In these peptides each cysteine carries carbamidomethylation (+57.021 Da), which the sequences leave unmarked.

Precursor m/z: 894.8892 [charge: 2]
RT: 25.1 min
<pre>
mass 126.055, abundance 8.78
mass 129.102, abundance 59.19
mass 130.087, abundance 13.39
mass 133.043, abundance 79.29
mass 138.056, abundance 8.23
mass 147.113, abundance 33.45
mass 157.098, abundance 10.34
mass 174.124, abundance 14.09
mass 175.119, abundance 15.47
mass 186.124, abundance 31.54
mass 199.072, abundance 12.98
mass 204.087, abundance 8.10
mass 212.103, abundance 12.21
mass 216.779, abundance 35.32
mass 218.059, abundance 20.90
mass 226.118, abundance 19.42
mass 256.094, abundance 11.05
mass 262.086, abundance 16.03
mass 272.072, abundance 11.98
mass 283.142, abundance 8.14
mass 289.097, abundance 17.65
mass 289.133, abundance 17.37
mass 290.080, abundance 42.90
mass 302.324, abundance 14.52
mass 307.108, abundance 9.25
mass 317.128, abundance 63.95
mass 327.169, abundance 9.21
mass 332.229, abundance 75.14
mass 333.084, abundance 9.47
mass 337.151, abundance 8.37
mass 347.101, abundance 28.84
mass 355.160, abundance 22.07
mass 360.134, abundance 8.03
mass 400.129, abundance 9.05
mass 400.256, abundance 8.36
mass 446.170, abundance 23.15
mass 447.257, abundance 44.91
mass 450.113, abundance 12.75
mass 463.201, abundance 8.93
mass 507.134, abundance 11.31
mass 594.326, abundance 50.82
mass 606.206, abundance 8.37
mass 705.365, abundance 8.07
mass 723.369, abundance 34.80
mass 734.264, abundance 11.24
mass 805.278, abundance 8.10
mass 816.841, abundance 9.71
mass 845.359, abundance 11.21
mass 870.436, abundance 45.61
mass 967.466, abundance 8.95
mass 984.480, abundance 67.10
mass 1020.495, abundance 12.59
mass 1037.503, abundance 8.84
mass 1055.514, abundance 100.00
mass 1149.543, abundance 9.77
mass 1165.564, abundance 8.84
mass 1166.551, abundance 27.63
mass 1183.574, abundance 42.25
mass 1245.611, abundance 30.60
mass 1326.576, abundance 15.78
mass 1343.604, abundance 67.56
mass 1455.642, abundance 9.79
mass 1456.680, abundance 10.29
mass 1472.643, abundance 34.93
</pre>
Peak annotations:
147.113: y1
332.229: y3
447.257: y4
594.326: y5
723.369: y6
870.436: y7
984.480: y8
1055.514: y9
1183.574: y10
1343.604: y11
1472.643: y12
816.841: y13++
845.359: y14++
157.098: b2
317.128: b3
446.170: b4
606.206: b5
734.264: b6
130.087: y1-NH3
1037.503: y9-H2O
1165.564: y10-H2O
1166.551: y10-NH3
1326.576: y11-NH3
129.102: a2
289.133: a3
186.124: internal-GK
218.059: internal-GC
262.086: internal-CE-CO
272.072: internal-CE-H2O
289.097: internal-CQ
290.080: internal-CE
347.101: internal-GCE
360.134: internal-CQA
450.113: internal-CEC
507.134: internal-GCEC
133.043: immonium C(cam)
Candidate: VGCECQANFEFDGKK (99%)
Elemental formula: C75H113N21O26S2
Calculated mass: 1787.7607 Da
Mass error: +1.8 ppm
Matched intensity: 77%
Bond coverage: 13 of 14
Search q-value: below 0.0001
From protein: pyruvate dehydrogenase (NADP(+)) (QR46_1528, A0A132NWP1)
Species: Giardia duodenalis

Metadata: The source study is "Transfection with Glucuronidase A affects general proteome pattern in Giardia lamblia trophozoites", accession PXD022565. This one is from Giardia duodenalis assemblage B. Recorded for this sample: strain: WBC6; material: trophozoites; genotype: wild type (untransfected); medium: modified TYI-S-33. Proteolysis: trypsin. The instrument in this experiment was Q Exactive HF; ions were fragmented by HCD.